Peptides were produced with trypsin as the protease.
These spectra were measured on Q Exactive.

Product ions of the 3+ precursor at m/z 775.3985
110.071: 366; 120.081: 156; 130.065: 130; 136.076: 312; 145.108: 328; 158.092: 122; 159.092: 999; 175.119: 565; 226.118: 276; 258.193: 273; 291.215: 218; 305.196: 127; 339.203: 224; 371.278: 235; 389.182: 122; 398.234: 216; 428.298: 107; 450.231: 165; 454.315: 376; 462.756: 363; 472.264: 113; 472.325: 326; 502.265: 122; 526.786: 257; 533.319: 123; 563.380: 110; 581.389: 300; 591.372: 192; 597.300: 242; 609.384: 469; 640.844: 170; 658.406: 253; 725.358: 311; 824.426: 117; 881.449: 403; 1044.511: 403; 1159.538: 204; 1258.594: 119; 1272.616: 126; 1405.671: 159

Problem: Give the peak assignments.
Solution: {"175.12": "y(1) +R", "450.23": "y(4) +TSS", "597.30": "y(5) +F", "725.36": "y(6) +Q", "824.43": "y(7) +V", "881.45": "y(8) +G", "1044.51": "y(9) +Y", "1159.54": "y(10) +D", "1272.62": "y(11) +L", "258.19": "b(1) +(+144.10)-L", "371.28": "b(2) +L", "472.33": "b(3) +T", "609.38": "b(4) +H", "305.20": "b(4)²⁺", "398.23": "b(5)²⁺ +W", "462.76": "b(6)²⁺ +E", "526.79": "b(7)²⁺ +Q", "640.84": "b(9)²⁺ +LD", "158.09": "y(1)-NH3", "454.32": "b(3)-H2O", "591.37": "b(4)-H2O", "581.39": "a(4)", "110.07": "Imm-H", "120.08": "Imm-F", "136.08": "Imm-Y", "159.09": "Imm-W", "145.11": "intact tag"}

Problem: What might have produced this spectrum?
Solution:
1) (+144.10)-LLTHWEQLDYGVQFTSSR 99%

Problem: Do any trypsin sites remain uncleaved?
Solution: No missed cleavages.

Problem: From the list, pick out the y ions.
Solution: y1, y4, y5, y6, y7, y8, y9, y10 and y11.

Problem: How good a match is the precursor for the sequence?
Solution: Expected m/z 775.3979; deviation +0.8 ppm.